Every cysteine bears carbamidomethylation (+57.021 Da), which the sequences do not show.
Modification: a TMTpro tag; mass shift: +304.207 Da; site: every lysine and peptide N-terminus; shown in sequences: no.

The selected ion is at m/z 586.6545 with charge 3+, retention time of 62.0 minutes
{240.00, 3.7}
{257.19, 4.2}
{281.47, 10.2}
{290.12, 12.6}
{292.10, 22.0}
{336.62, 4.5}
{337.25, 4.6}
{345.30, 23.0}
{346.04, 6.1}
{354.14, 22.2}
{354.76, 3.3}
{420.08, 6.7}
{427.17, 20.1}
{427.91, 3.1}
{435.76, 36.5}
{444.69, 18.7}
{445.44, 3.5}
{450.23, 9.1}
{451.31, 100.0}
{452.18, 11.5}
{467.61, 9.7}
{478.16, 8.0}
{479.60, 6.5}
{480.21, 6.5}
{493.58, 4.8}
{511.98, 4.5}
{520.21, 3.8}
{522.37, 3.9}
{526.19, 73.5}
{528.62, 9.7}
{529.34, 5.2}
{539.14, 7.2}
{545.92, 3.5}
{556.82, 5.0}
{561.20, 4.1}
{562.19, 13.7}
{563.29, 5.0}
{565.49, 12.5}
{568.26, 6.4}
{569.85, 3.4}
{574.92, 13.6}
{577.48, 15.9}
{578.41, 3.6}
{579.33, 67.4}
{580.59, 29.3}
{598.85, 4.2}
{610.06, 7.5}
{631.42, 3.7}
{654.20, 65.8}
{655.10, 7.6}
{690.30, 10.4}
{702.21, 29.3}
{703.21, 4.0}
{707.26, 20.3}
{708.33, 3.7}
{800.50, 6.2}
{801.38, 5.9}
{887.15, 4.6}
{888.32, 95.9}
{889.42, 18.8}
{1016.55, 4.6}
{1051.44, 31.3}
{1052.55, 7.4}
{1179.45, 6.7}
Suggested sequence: YAYWYQQK (confidence 99%)
Elemental formula: C73[13C]14H122N14[15N]4O20
Monoisotopic mass: 1756.9434 Da
Cleavages seen: 6 of 7
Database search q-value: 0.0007
Observed mass: 1756.942 Da
Stretches of unproven order: Y1-A2
Marked peaks: [(290.12, "y2²⁺"), (354.14, "y3²⁺"), (435.76, "y4²⁺"), (444.69, "b4²⁺"), (451.31, "y1"), (452.18, "y1 M+1"), (526.19, "b5²⁺"), (528.62, "y5²⁺"), (539.14, "b2"), (561.20, "y2-H2O"), (562.19, "y2-NH3"), (563.29, "y2-NH3 M+1"), (579.33, "y2"), (580.59, "precursor-H2O³⁺"), (654.20, "b7²⁺"), (690.30, "y3-NH3"), (702.21, "b3"), (703.21, "b3 M+1"), (707.26, "y3"), (708.33, "y3 M+1"), (888.32, "b4"), (889.42, "b4 M+1"), (1051.44, "b5"), (1052.55, "b5 M+1"), (1179.45, "b6")]

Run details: Source organism: Homo sapiens. Digestion was done with trypsin. Spectra from Orbitrap Fusion Lumos, fragmentation method CID. Expect fragment mass errors of up to 0.5 m/z.